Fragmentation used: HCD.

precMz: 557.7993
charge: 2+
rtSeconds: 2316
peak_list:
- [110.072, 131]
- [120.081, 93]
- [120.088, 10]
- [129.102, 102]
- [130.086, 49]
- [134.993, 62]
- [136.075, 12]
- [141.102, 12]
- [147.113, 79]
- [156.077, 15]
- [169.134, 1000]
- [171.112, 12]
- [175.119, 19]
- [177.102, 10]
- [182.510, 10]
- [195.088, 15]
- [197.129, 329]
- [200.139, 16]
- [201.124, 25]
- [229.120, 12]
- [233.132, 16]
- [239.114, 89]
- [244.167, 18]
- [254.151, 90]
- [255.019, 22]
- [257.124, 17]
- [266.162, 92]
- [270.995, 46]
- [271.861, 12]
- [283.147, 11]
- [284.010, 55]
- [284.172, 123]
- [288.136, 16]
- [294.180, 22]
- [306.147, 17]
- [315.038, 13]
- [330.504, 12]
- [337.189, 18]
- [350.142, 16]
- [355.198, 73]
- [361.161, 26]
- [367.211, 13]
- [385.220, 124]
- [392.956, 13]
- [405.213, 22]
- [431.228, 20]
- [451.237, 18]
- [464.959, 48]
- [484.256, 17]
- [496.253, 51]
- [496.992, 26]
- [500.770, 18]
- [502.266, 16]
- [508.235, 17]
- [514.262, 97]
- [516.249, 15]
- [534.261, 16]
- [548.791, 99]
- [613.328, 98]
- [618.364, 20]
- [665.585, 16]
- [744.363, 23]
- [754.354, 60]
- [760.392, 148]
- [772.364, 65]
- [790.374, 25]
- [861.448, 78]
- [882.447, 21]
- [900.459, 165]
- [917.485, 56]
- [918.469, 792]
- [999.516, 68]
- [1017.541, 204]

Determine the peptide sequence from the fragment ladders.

At charge 2+, a precursor m/z of 557.7993 gives a neutral mass of 1113.584 Da.

y ions in order from the C-terminus, measured from water plus a proton (19.018):
y1 147.113: +128.095 = K
y2 284.172: +137.059 = H
y3 385.220: +101.048 = T
y4 514.262: +129.042 = maybe E
y5 613.328: +99.066 = V
y6 760.392: +147.064 = F
y7 861.448: +101.056 = T
y8 918.469: +57.021 = G
y9 1017.541: +99.072 = V
Last y ion to whole peptide (MH+): 97.05 = P

From a start of one proton (1.007), the b ions read from the N-terminal end:
b2 197.129: +196.122 = a gap, perhaps P + V
b3 254.151: +57.022 = G
b4 355.198: +101.047 = T
b5 502.266: +147.068 = F

Together the steps give PVGTFV[129.042 Da]THK, with each open stretch written as its mass.

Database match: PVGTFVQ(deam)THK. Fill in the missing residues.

Q(deam) accounts for the 129.042 gap (calc. 129.043).
The peptide's calculated mass is 1113.582 Da.

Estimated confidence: secure
Annotated peaks:
m/z 110.07: imm. H
m/z 120.08: imm. F
m/z 129.10: y1-H2O
m/z 130.09: y1-NH3
m/z 147.11: y1
m/z 169.13: a2
m/z 197.13: b2
m/z 201.12: int VQ(deam)-CO
m/z 229.12: int VQ(deam)
m/z 239.11: int TH
m/z 254.15: b3
m/z 266.16: y2-H2O
m/z 284.17: y2
m/z 288.14: int GTF-H2O
m/z 306.15: int GTF
m/z 337.19: b4-H2O
m/z 355.20: b4
m/z 367.21: y3-H2O
m/z 385.22: y3
m/z 405.21: int VGTF
m/z 431.23: y7++
m/z 484.26: b5-H2O
m/z 496.25: y4-H2O
m/z 502.27: b5
m/z 514.26: y4
m/z 548.79: p-H2O++
m/z 613.33: y5
m/z 760.39: y6
m/z 861.45: y7
m/z 900.46: y8-H2O
m/z 918.47: y8
m/z 1017.54: y9